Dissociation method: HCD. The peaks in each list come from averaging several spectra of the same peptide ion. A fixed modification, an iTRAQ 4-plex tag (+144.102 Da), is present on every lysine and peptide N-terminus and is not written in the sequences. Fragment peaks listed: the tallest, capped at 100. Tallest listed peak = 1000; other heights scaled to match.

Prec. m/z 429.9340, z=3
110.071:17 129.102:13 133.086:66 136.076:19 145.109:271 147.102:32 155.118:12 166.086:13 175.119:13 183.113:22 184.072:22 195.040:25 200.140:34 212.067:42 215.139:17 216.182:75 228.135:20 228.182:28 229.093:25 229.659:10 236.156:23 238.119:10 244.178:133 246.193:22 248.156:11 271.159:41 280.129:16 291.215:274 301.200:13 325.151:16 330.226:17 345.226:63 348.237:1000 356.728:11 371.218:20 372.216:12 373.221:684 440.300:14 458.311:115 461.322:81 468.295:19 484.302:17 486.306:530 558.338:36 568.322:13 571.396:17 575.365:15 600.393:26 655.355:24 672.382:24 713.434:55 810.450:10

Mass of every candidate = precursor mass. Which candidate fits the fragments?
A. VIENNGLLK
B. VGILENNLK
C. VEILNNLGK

Chosen: C (VEILNNLGK).

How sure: 0.99
Explained peaks: [(348.237, "y2+"), (373.221, "b2+"), (486.306, "b3+"), (291.215, "y1+"), (145.109, "cleaved tag"), (244.178, "b1+"), (458.311, "a3+"), (461.322, "y3+"), (216.182, "a1+"), (345.226, "a2+"), (713.434, "b5+"), (558.338, "y4-NH3+"), (200.140, "internal LN-CO"), (229.093, "internal NN"), (672.382, "y5-NH3+"), (228.135, "internal LN"), (468.295, "b3-H2O+"), (330.226, "y2-H2O+"), (575.365, "y4+"), (810.450, "b6-NH3+")]